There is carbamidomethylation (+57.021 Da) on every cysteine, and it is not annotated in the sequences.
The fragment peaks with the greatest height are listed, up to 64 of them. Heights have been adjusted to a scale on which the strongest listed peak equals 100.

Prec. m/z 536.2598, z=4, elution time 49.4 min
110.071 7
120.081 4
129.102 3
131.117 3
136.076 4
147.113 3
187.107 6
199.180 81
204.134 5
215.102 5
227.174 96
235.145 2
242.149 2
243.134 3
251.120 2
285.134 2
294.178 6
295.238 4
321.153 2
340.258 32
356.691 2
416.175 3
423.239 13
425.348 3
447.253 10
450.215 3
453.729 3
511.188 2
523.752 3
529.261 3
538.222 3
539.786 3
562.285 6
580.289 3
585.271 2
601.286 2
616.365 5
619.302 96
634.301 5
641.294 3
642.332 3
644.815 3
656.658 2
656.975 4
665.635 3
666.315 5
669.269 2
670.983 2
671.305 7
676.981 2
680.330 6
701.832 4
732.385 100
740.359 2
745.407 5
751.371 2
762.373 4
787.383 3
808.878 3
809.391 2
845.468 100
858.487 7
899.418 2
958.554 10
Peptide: LQFHDVAGDIFHQQCK[Carbamyl]R
Match confidence: 0.40
Labelled peaks:
mz,ion
110.071,Imm-H
120.081,Imm-F
242.149,b2
321.153,b5^2
450.215,y6^2
523.752,y7^2
580.289,y8^2
585.271,y14^3
634.301,y4
641.294,b5
666.315,y10^2
676.981,y16^3
701.832,y11^2
740.359,b6
751.371,y12^2
762.373,y5
808.878,y13^2
899.418,y6

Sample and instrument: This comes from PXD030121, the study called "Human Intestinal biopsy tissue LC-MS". The origin of the sample is Homo sapiens. The sample: material: colon biopsy tissue; clinical group: severe ulcerative colitis; treatment: none (no infliximab history). The proteins were cleaved with trypsin. Setup: Orbitrap Exploris 480, HCD.